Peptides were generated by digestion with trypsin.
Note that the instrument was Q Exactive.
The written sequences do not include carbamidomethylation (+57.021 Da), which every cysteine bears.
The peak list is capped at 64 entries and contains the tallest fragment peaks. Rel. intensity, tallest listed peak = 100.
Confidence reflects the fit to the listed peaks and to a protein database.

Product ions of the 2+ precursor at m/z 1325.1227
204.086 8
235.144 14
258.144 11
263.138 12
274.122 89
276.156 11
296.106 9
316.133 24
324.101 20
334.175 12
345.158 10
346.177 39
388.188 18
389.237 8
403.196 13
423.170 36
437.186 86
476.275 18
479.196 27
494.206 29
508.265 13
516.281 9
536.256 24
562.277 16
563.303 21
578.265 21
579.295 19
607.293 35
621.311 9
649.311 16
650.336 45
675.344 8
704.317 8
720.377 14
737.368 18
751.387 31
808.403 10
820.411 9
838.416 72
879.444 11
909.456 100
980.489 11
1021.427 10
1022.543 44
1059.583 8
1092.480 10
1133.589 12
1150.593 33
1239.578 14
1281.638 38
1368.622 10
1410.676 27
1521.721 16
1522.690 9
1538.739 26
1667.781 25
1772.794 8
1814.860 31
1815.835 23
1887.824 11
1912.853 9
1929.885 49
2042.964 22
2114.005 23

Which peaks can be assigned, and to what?
235.144 → internal-YV-CO
258.144 → y2-H2O
263.138 → internal-YV
274.122 → b2
276.156 → y2
296.106 → internal-CY-CO
324.101 → internal-CY
334.175 → internal-YVA
389.237 → y3
423.170 → internal-CYV
437.186 → b3
476.275 → y4
494.206 → internal-CYVA
536.256 → b4
563.303 → y5
579.295 → a5
607.293 → b5
650.336 → y6
720.377 → b6
751.387 → y7
820.411 → y8-H2O
838.416 → y8
909.456 → y9
1022.543 → y10
1150.593 → y11
1239.578 → b10
1281.638 → y12
1368.622 → b11
1410.676 → y13
1521.721 → y14-NH3
1538.739 → y14
1667.781 → y15
1814.860 → y16
1912.853 → y17-NH3
1929.885 → y17
2042.964 → y18
2114.005 → y19

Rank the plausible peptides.
LCYVALDFEQEMQIASTSSSLEK [0.99]